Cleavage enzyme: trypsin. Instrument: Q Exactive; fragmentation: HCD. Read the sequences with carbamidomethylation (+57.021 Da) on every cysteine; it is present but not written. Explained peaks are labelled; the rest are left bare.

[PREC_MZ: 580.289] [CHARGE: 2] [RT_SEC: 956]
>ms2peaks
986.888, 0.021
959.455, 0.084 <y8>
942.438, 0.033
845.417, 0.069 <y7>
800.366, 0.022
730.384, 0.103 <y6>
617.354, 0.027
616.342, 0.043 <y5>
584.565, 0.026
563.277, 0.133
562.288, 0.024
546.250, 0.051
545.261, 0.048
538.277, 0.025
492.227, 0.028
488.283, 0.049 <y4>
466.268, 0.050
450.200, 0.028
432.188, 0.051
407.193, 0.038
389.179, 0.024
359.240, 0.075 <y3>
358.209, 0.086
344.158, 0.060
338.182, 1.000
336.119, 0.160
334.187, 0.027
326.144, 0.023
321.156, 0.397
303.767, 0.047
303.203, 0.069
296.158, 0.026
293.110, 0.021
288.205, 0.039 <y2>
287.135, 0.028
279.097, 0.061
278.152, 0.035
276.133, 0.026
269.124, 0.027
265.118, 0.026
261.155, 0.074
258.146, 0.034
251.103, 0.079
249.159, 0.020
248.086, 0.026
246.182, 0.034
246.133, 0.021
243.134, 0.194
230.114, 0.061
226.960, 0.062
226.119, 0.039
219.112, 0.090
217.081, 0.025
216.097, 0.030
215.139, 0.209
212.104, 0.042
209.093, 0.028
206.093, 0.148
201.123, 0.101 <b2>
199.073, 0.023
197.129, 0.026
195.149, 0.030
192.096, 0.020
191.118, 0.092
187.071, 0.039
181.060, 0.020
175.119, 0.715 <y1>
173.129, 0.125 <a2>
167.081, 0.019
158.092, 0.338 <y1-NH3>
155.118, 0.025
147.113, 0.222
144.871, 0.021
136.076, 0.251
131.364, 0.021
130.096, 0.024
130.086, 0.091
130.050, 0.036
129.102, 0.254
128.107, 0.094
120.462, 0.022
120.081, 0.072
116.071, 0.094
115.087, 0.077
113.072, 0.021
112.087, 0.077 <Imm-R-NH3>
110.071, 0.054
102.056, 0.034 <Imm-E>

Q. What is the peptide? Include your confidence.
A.
1. VTNDNQEALR	almost certain

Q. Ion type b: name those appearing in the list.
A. b2.